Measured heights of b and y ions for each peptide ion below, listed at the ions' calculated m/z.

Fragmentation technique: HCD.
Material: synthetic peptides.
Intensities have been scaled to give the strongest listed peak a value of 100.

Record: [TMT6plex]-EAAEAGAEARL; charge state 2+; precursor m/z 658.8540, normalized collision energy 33
132.102, Intensität 2 "y1"
288.203, Intensität 4 "y2"
359.240, Intensität 100 "y3"
430.250, Intensität 24 "b2"
488.283, Intensität 3 "y4"
501.287, Intensität 19 "b3"
559.320, Intensität 2 "y5"
593.307, Intensität 58 "b10²⁺"
616.341, Intensität 10 "y6"
630.330, Intensität 55 "b4"
687.378, Intensität 41 "y7"
701.367, Intensität 21 "b5"
758.388, Intensität 19 "b6"
816.421, Intensität 10 "y8"
829.425, Intensität 27 "b7"
887.458, Intensität 16 "y9"
958.468, Intensität 86 "b8"
1029.505, Intensität 8 "b9"

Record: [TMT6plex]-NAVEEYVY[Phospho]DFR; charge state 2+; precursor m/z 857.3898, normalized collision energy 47
175.119, Intensität 45 "y1"
322.187, Intensität 100 "y2"
344.213, Intensität 50 "b1"
415.250, Intensität 39 "b2"
437.214, Intensität 3 "y3"
514.319, Intensität 19 "b3"
643.361, Intensität 21 "b4"
680.244, Intensität 1 "y4"
772.404, Intensität 18 "b5"
935.467, Intensität 4 "b6"

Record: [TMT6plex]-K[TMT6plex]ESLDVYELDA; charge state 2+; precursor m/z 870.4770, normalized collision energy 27
205.082, Intensität 7 "y2"
318.166, Intensität 6 "y3"
447.209, Intensität 2 "y4"
516.310, Intensität 85 "b5²⁺"
565.845, Intensität 41 "b6²⁺"
587.428, Intensität 2 "b1"
610.272, Intensität 2 "y5"
647.376, Intensität 36 "b7²⁺"
711.898, Intensität 100 "b8²⁺"
716.471, Intensität 2 "b2"
768.440, Intensität 32 "b9²⁺"
825.953, Intensität 45 "b10²⁺"
916.587, Intensität 1 "b4"
1031.614, Intensität 6 "b5"
1130.682, Intensität 5 "b6"
1293.745, Intensität 2 "b7"
1422.788, Intensität 2 "b8"

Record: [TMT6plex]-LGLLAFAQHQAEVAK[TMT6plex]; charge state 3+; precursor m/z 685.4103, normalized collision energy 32
343.254, Intensität 7 "b1"
376.276, Intensität 27 "y1"
400.276, Intensität 3 "b2"
437.763, Intensität 3 "y6²⁺"
447.313, Intensität 56 "y2"
506.293, Intensität 58 "y7²⁺"
513.360, Intensität 8 "b3"
546.381, Intensität 40 "y3"
570.322, Intensität 4 "y8²⁺"
590.856, Intensität 50 "b9²⁺"
605.841, Intensität 6 "y9²⁺"
626.444, Intensität 13 "b4"
654.885, Intensität 100 "b10²⁺"
675.424, Intensität 42 "y4"
690.404, Intensität 39 "b11²⁺"
697.481, Intensität 27 "b5"
714.893, Intensität 2 "y11²⁺"
746.461, Intensität 83 "y5"
754.925, Intensität 36 "b12²⁺"
771.435, Intensität 2 "y12²⁺"
804.459, Intensität 13 "b13²⁺"
839.978, Intensität 5 "b14²⁺"
844.549, Intensität 15 "b6"
856.488, Intensität 7 "y14²⁺"
874.520, Intensität 30 "y6"
915.586, Intensität 17 "b7"
1011.578, Intensität 8 "y7"
1043.645, Intensität 37 "b8"
1139.637, Intensität 1 "y8"
1180.704, Intensität 4 "b9"

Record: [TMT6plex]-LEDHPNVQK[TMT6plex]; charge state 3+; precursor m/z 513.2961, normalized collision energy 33
252.671, Intensität 2 "y2²⁺"
302.205, Intensität 2 "y3²⁺"
343.254, Intensität 4 "b1"
359.226, Intensität 3 "y4²⁺"
362.695, Intensität 19 "b4²⁺"
376.276, Intensität 42 "y1"
407.753, Intensität 100 "y5²⁺"
411.221, Intensität 3 "b5²⁺"
468.243, Intensität 42 "b6²⁺"
472.297, Intensität 8 "b2"
476.282, Intensität 4 "y6²⁺"
504.334, Intensität 55 "y2"
517.777, Intensität 15 "b7²⁺"
533.796, Intensität 5 "y7²⁺"
581.806, Intensität 4 "b8²⁺"
587.324, Intensität 72 "b3"
603.403, Intensität 43 "y3"
717.446, Intensität 22 "y4"
724.383, Intensität 90 "b4"
814.498, Intensität 14 "y5"

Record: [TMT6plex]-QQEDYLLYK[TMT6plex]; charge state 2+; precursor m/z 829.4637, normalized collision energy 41
358.229, Intensität 52 "b1"
376.276, Intensität 57 "y1"
486.287, Intensität 24 "b2"
539.339, Intensität 37 "y2"
615.330, Intensität 14 "b3"
652.423, Intensität 16 "y3"
730.357, Intensität 100 "b4"
893.420, Intensität 48 "b5"
928.570, Intensität 12 "y5"
1006.504, Intensität 27 "b6"
1119.588, Intensität 7 "b7"

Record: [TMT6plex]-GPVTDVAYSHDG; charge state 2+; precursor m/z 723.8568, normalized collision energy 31
287.192, Intensität 7 "b1"
328.125, Intensität 79 "y3"
415.157, Intensität 55 "y4"
483.313, Intensität 7 "b3"
578.221, Intensität 22 "y5"
584.361, Intensität 6 "b4"
628.827, Intensität 22 "b10²⁺"
649.258, Intensität 12 "y6"
686.341, Intensität 100 "b11²⁺"
699.387, Intensität 66 "b5"
748.326, Intensität 14 "y7"
798.456, Intensität 34 "b6"
869.493, Intensität 80 "b7"
1032.556, Intensität 61 "b8"
1119.588, Intensität 65 "b9"
1160.522, Intensität 2 "y11"

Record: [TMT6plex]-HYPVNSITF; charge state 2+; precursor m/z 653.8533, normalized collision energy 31
166.086, Intensität 16 "y1"
267.134, Intensität 46 "y2"
363.710, Intensität 45 "b4²⁺"
367.229, Intensität 30 "b1"
420.732, Intensität 64 "b5²⁺"
464.248, Intensität 86 "b6²⁺"
520.790, Intensität 2 "b7²⁺"
530.292, Intensität 100 "b2"
571.314, Intensität 7 "b8²⁺"
627.345, Intensität 5 "b3"
726.414, Intensität 38 "b4"
840.457, Intensität 23 "b5"
927.489, Intensität 34 "b6"
1040.573, Intensität 11 "b7"

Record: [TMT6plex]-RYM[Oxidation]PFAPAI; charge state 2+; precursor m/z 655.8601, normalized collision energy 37
132.102, Intensität 7 "y1"
203.139, Intensität 18 "y2"
300.192, Intensität 100 "y3"
371.229, Intensität 11 "y4"
386.271, Intensität 10 "b1"
397.215, Intensität 5 "b4²⁺"
470.749, Intensität 33 "b5²⁺"
506.268, Intensität 30 "b6²⁺"
549.335, Intensität 4 "b2"
554.794, Intensität 9 "b7²⁺"
590.313, Intensität 6 "b8²⁺"
615.350, Intensität 14 "y6"
696.370, Intensität 5 "b3"
940.491, Intensität 4 "b5"
1011.528, Intensität 11 "b6"

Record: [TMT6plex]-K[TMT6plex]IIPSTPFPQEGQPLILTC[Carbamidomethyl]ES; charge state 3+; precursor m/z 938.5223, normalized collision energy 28
235.092, Intensität 2 "y2"
395.123, Intensität 16 "y3"
407.302, Intensität 6 "b3²⁺"
496.171, Intensität 12 "y4"
499.344, Intensität 3 "b5²⁺"
549.868, Intensität 12 "b6²⁺"
587.428, Intensität 3 "b1"
609.255, Intensität 14 "y5"
671.929, Intensität 40 "b8²⁺"
700.512, Intensität 2 "b2"
722.339, Intensität 5 "y6"
784.484, Intensität 11 "b10²⁺"
813.596, Intensität 17 "b3"
849.006, Intensität 16 "b11²⁺"
877.516, Intensität 9 "b12²⁺"
932.476, Intensität 21 "y8"
941.546, Intensität 100 "b13²⁺"
990.072, Intensität 2 "b14²⁺"
1046.614, Intensität 25 "b15²⁺"
1098.729, Intensität 9 "b6"
1103.156, Intensität 18 "b16²⁺"
1159.698, Intensität 5 "b17²⁺"
1210.222, Intensität 2 "b18²⁺"
1342.850, Intensität 12 "b8"